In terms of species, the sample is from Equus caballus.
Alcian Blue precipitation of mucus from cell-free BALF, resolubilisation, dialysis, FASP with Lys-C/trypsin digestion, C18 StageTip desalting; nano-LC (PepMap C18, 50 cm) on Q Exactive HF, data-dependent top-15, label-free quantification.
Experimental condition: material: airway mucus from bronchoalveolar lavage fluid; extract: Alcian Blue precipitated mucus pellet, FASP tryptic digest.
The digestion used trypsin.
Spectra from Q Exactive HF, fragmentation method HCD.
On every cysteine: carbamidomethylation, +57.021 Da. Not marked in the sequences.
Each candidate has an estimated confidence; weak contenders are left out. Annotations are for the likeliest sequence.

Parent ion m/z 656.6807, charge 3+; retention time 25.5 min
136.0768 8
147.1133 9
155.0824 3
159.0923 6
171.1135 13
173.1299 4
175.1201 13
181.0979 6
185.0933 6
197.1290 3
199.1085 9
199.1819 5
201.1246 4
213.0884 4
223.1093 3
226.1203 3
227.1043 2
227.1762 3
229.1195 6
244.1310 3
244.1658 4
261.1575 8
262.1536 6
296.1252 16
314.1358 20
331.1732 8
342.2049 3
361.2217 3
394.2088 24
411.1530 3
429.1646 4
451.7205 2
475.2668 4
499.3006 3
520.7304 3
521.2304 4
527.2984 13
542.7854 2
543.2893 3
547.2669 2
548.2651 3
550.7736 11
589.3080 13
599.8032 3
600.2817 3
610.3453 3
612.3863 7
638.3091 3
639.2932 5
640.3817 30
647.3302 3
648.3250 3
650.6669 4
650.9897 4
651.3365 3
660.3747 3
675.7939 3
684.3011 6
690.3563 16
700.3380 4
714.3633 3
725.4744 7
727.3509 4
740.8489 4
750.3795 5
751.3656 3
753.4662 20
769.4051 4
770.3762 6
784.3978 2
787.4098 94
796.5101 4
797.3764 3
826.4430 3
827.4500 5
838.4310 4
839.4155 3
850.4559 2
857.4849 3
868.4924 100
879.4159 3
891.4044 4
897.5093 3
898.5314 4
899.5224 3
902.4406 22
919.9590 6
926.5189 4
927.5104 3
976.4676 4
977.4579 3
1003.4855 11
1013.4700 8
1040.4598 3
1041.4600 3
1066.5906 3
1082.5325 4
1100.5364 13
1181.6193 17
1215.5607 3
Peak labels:
868.4924 → b8+
787.4098 → y7+
640.3817 → b6+
394.2088 → y7++
902.4406 → y8+
753.4662 → b7+
314.1358 → int. DPT
1181.6193 → b11+
296.1252 → int. DPT-H2O
690.3563 → y6+
1100.5364 → y10+
527.2984 → b5+
175.1201 → y1+
171.1135 → int. PT-CO
589.3080 → y5+
550.7736 → y10++
1003.4855 → y9+
199.1085 → int. PT
331.1732 → b3+
725.4744 → a7+
612.3863 → a6+
229.1195 → int. LD
262.1536 → y2+
181.0979 → int. PT-H2O
770.3762 → y7-NH3+
185.0933 → int. DP-CO
199.1819 → int. IL-CO
213.0884 → int. DP
769.4051 → y7-H2O+
475.2668 → y4+
1082.5325 → y10-H2O+
201.1246 → int. LD-CO
429.1646 → int. DPTD
1066.5906 → b10+
1215.5607 → y11+
361.2217 → y3+
499.3006 → a5+
197.1290 → int. PV
227.1762 → int. IL
342.2049 → int. ILD
451.7205 → y8++
Candidates, best first:
1) SSRPVILDPTDPTNNVSR (prob. 99%)
Monoisotopic mass: 1967.0072 Da | Bonds covered: 14 of 17 | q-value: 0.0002 | Observed mass: 1967.020 Da